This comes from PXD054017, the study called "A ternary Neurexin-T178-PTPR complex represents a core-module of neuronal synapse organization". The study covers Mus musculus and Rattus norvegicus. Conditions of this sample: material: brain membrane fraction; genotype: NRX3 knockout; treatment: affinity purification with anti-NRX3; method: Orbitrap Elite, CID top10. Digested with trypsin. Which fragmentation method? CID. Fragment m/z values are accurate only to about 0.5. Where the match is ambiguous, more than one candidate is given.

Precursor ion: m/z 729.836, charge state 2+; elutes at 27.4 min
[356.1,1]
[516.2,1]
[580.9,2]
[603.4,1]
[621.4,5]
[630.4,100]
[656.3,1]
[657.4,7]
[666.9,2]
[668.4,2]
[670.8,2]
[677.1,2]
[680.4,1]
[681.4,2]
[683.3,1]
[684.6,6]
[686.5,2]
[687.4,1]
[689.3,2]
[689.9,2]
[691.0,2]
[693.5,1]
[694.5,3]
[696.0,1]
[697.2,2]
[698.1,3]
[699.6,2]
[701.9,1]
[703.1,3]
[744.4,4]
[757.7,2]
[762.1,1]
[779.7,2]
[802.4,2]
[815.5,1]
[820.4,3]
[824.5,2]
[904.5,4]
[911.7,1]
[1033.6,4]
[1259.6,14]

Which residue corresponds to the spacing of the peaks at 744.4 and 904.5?
The spacing of 160.1 matches cysteine (C) with carbamidomethylation, whose residue mass is 160.0.

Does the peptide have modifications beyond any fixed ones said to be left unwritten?
Yes. On the peptide: carbamidomethylation on C6.

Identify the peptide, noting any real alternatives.
AQPEEC[Carbamidomethyl]SPSGLQR (99%)

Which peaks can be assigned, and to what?
657.4 y6; 744.4 y7; 904.5 y8; 1033.6 y9; 1259.6 y11; 630.4 y11++; 694.5 y12++; 802.4 b7; 621.4 y11-H2O++

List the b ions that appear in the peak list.
b7.